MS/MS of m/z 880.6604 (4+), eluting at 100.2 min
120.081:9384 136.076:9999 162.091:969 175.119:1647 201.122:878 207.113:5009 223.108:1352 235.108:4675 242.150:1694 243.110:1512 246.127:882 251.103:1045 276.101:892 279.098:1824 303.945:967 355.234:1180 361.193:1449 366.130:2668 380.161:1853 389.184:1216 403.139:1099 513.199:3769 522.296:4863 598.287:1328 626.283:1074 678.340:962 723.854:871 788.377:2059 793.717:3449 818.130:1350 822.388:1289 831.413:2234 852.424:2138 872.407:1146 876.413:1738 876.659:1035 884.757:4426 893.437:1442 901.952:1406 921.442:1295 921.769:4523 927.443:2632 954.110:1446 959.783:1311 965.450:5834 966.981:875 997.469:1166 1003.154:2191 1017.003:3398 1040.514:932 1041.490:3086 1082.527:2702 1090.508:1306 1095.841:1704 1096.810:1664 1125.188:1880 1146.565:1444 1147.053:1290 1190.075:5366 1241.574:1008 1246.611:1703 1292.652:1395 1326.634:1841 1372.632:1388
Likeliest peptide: FSYDLNQC[Carbamidomethyl]ISQMTEVKEQC[Carbamidomethyl]DERIEEVIR [0.99]
Modifications: carbamidomethylation on C8 and carbamidomethylation on C19; Molecular formula: C147H235N41O53S3; Monoisotopic mass: 3518.6116 Da; Precursor error: +0.3 ppm; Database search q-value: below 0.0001; Source protein: Golgi membrane protein 1 (Golm1, Q91XA2); Protein positions: 152-179; Order not shown by the fragments: F1-S2, T13-E14, Q18-D20, E21-I27
Fragment matches:
ion	m/z
immonium F	120.081
immonium Y	136.076
y1+	175.119
int. IS	201.122
a2+	207.113
int. SY-CO	223.108
b2+	235.108
int. NQ	243.110
int. SY	251.103
int. YD	279.098
int. SYD	366.130
b3-H2O+	380.161
int. NQC[Carbamidomethyl]	403.139
b4+	513.199
y8++	522.296
a5+	598.287
b5+	626.283
y16+++	678.340
y11++	723.854
y12++	788.377
y19+++	793.717
y20+++	831.413
y13++	852.424
parent-NH3++++	876.413
parent-NH3++++ isotope	876.659
y21+++	884.757
y14-NH3++	893.437
y14++	901.952
y22+++	927.443
y23+++	965.450
y24+++	1003.154
y16++	1017.003
y25+++	1041.490
y17++	1082.527
y26+++	1095.841
y18++	1146.565
y19++	1190.075
y20++	1246.611
y21++	1326.634

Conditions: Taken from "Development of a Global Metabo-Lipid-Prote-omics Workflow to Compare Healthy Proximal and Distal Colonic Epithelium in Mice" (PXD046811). The origin of the sample is Mus musculus. Experimental condition: genotype: wild type; health: healthy. The proteins had been digested by trypsin. MS instrument: Q Exactive HF-X | fragmentation: HCD.